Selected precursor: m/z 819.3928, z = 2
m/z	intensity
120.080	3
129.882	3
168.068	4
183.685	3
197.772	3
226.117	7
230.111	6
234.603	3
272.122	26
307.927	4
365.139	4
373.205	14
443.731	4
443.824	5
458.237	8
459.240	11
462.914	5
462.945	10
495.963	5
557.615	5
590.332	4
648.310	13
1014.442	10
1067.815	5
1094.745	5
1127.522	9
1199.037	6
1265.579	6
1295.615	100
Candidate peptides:
  EAAAPAIGDTAQFPSLG + a sodium ion in place of a proton (+21.982 Da) (site open), 0.40
Annotation:
- 120.080: imm F
- 272.122: b3
- 373.205: y4
- 1014.442: y10
- 1127.522: y11
- 1295.615: y13

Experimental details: Sample source (organism): Arabidopsis thaliana. Enzyme used for proteolysis: trypsin. The spectra were recorded on Q Exactive. Peaks come from MaxQuant's processed lists, in which most multiply charged fragments are given as 1+.